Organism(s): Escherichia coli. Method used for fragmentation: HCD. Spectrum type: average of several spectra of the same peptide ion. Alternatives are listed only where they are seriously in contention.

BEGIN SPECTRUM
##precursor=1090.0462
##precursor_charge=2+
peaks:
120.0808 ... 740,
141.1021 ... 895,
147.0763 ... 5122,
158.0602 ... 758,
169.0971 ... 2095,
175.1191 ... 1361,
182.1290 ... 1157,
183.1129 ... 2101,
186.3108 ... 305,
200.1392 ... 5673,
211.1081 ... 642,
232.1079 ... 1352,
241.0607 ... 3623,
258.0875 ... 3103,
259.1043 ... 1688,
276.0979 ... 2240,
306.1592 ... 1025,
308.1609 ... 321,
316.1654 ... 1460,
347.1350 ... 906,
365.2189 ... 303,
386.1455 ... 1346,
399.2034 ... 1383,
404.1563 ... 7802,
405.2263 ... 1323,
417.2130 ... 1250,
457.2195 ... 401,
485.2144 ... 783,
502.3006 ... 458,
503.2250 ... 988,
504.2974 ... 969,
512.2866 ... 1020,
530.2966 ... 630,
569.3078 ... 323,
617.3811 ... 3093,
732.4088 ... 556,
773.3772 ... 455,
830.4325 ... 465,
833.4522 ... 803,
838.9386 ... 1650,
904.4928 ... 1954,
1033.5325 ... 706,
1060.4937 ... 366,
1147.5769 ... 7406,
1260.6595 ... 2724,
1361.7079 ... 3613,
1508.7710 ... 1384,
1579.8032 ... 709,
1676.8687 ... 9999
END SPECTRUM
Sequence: GW(+31.99)QVPAFTLGGEATDIVVMR, 99%
Mods: dioxidation on W2
Chemical formula: C97H151N25O30S
Intensity explained: 69%
Order not shown by the fragments: G1-W2
Assignments:
immonium F: 120.0808
internal PA-CO: 141.1021
internal PA: 169.0971
y1: 175.1191
b2-H2O: 258.0875
b2: 276.0979
y2: 306.1592
internal PAF: 316.1654
internal W(+31.99)Q: 347.1350
b3-H2O: 386.1455
b3: 404.1563
y3: 405.2263
internal PAFT: 417.2130
b4-H2O: 485.2144
b4: 503.2250
y4: 504.2974
internal PAFTL: 530.2966
y5: 617.3811
y6: 732.4088
y7: 833.4522
y16 2+: 838.9386
y8: 904.4928
y9: 1033.5325
y11: 1147.5769
y12: 1260.6595
y13: 1361.7079
y14: 1508.7710
y15: 1579.8032
y16: 1676.8687